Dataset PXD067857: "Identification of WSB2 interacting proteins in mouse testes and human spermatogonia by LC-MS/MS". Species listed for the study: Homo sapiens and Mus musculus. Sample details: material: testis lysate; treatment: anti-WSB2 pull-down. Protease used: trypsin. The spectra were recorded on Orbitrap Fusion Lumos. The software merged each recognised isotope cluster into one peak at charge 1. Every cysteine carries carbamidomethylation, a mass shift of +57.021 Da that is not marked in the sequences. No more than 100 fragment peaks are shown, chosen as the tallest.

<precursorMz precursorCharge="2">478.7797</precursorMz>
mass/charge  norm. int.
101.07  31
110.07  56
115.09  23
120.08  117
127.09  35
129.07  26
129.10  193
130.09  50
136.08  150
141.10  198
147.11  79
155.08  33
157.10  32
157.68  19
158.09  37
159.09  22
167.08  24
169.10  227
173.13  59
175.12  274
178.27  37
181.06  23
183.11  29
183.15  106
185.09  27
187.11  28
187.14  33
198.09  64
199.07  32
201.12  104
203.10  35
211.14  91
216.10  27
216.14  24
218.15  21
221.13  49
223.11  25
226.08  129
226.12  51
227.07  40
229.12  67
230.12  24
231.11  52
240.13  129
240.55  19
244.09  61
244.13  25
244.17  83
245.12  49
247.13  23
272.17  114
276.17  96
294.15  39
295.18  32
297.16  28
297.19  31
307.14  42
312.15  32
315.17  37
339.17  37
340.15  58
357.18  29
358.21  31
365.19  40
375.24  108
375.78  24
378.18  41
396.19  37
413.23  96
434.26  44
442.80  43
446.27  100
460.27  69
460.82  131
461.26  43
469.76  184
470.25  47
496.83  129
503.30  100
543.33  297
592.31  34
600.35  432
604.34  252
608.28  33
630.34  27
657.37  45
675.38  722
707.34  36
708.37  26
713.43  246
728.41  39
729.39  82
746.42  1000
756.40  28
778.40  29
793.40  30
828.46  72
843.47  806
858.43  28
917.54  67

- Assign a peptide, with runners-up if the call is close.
  LPAATQVTR
Estimated confidence: 0.99

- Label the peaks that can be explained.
  - 101.07: imm(Q)
- 141.10: internal PA-CO
- 158.09: y(1)-NH3
- 169.10: internal PA
- 173.13: internal VT-CO
- 175.12: y(1)
- 183.11: internal VT-H2O
- 183.15: a(2)
- 201.12: internal VT
- 211.14: b(2)
- 240.13: internal PAA
- 276.17: y(2)
- 358.21: y(3)-NH3
- 375.24: y(3)
- 413.23: y(8)-H2O²⁺
- 503.30: y(4)
- 604.34: y(5)
- 657.37: y(6)-H2O
- 675.38: y(6)
- 728.41: y(7)-H2O
- 729.39: y(7)-NH3
- 746.42: y(7)
- 843.47: y(8)

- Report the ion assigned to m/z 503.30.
  Assignment for m/z 503.30: y(4), i.e. the last 4 residues (QVTR), charge 1+.

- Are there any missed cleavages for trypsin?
  No.

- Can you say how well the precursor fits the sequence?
  We calculate m/z 478.7798, so the error is -0.2 ppm.

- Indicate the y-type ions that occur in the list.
  y1, y2, y3, y4, y5, y6, y7 and y8.